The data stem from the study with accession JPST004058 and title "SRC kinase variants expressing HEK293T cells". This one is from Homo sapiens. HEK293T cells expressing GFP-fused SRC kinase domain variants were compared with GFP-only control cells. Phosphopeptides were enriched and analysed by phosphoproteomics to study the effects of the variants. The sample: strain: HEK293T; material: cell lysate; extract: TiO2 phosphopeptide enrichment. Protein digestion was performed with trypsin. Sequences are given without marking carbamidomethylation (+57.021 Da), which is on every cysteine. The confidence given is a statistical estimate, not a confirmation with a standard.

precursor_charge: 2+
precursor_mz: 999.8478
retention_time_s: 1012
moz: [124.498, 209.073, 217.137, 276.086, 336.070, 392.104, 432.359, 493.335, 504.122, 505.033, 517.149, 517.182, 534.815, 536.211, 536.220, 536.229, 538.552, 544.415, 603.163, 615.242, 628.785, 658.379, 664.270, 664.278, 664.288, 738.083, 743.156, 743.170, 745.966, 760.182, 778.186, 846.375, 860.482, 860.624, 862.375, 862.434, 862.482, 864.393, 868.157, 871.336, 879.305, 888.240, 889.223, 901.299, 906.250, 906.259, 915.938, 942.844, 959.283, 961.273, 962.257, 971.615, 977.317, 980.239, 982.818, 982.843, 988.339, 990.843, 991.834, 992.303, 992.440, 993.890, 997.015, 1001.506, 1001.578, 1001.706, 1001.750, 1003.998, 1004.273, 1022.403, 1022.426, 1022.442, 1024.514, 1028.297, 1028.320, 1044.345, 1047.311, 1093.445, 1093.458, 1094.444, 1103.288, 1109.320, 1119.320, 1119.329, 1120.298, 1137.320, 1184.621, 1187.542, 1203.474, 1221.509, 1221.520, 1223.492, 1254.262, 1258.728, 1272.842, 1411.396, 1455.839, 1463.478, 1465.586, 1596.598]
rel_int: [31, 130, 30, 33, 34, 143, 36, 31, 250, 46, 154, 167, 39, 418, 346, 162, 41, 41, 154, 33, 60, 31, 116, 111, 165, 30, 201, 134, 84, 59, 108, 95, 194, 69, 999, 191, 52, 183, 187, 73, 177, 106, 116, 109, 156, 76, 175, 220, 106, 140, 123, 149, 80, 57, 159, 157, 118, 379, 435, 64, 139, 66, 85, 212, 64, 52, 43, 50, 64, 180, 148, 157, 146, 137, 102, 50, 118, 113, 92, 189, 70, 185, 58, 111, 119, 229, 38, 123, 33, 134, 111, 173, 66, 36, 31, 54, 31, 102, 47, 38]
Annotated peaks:
y4: 536.211
y5: 664.270
y7: 862.375
y8: 1022.403
y9: 1093.445
y10: 1221.509
b5: 778.186
b6: 906.250
b8: 1137.320
b11: 1463.478
y10-18: 1203.474
b4-18: 517.149
b5-18: 760.182
b6-18: 888.240
b6-17: 889.223
b7-18: 959.283
b8-18: 1119.320
b8-17: 1120.298
a8: 1109.320
p-18(2+): 990.843
Y(ph)QAC internal: 603.163
Proposed peptide: ENCMY(ph)QACPTQDCNK (very likely)
Calculated monoisotopic mass: 1997.6777 Da | Precursor error: +1.7 ppm | Share of listed intensity explained: 32% | Backbone bonds with an ion: 6 of 14 | From protein: Replication protein A 70 kDa DNA-binding subunit (RPA1, P27694) | Protein positions: 474-488 | Organism: Homo sapiens | Observed mass: 1997.681 Da | Residues the ladder does not order: E1-Y5, P9-T10, D12-K15